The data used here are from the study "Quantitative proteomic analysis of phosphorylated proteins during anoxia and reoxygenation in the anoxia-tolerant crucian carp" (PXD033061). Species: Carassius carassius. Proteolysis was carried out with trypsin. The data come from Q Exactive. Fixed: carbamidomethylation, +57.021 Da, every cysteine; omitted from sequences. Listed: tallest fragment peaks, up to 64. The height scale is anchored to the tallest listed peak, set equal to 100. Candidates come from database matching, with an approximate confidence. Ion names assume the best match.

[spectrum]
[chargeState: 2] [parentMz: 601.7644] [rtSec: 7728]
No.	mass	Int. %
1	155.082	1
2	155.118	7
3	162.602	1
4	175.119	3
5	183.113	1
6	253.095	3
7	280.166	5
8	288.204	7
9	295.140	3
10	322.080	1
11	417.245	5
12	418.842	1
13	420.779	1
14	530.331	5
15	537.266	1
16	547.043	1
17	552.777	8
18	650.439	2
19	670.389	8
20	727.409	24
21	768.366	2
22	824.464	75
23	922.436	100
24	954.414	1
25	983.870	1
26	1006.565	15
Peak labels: int PG = 155.082 | y1 = 175.119 | b2-H3PO4 = 183.113 | a2 = 253.095 | b3-H3PO4 = 280.166 | y2 = 288.204 | int PGS[Phospho] = 322.080 | y3 = 417.245 | y4 = 530.331 | prec-H3PO4^2 = 552.777 | y6-H3PO4 = 670.389 | y7-H3PO4 = 727.409 | y6 = 768.366 | y8-H3PO4 = 824.464 | y8 = 922.436
Matches: {"S[Phospho]LPGS[Phospho]ALELR": "confident"}
Molecular formula: C45H81N13O21P2; Monoisotopic mass: 1201.5145 Da; Precursor mass error: -0.2 ppm; Matched intensity: 87%; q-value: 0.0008; Observed mass: 1201.514 Da